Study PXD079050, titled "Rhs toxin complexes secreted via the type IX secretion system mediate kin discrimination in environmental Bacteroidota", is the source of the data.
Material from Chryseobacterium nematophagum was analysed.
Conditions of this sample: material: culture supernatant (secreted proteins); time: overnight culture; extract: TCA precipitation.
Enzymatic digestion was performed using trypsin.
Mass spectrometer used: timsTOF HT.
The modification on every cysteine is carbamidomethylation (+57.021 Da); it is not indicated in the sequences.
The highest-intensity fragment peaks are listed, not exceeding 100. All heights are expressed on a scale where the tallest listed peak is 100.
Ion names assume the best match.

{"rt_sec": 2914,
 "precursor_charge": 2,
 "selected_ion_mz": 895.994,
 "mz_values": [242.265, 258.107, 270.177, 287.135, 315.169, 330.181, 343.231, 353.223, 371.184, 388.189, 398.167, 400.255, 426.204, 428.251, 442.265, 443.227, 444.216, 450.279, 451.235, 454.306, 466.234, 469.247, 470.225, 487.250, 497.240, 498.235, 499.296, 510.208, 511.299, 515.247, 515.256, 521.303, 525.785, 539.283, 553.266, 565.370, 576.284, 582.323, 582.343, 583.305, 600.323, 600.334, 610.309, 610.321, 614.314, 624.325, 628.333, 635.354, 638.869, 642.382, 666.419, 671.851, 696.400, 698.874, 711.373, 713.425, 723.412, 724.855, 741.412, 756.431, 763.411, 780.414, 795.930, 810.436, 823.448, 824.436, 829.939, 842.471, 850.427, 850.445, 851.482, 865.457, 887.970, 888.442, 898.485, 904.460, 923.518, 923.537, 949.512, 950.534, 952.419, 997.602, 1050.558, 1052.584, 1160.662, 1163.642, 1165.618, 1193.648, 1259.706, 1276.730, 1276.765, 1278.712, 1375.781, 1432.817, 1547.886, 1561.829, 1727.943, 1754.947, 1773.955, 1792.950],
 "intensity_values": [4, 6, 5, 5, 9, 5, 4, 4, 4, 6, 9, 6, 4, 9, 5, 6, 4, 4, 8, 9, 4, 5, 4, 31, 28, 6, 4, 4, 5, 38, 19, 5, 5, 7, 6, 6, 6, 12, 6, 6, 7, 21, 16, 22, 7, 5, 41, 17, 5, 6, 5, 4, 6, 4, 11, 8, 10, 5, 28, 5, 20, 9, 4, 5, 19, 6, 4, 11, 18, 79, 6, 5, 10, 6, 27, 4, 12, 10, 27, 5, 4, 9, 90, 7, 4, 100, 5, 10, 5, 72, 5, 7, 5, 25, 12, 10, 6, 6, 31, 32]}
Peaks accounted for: 450.279 [y4], 521.303 [y5 +A], 635.354 [y6 +N], 763.411 [y7 +Q], 850.445 [y8 +S], 949.512 [y9 +V], 1050.558 [y10 +T], 525.785 [y10++], 1163.642 [y11 +L], 582.323 [y11++], 1276.730 [y12 +I], 638.869 [y12++], 1375.781 [y13 +V], 1432.817 [y14 +G], 258.107 [b3 +AEG], 515.247 [b6 +TGV], 628.333 [b7 +I], 741.412 [b8 +L], 842.471 [b9 +T], 1259.706 [y12-NH3], 398.167 [b5-H2O], 497.240 [b6-H2O], 610.321 [b7-H2O], 723.412 [b8-H2O], 923.518 [b10-H2O], 487.250 [a6], 600.334 [a7], 713.425 [a8], 315.169 [internal VSQ]
Sequence: AEGTGVILTVSQNAFGVK - 0.99
Modified residues: none | Molecular formula: C79H131N21O26 | Monoisotopic mass: 1789.9574 Da | Bonds covered: 12 of 17 | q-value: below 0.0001 | Protein match: Electron transfer flavoprotein subunit alpha/FixB family protein (D1632_11845, A0A3M7L8H5) | Protein's organism: Chryseobacterium nematophagum | Order taken from the database: A1-G3, F15-K18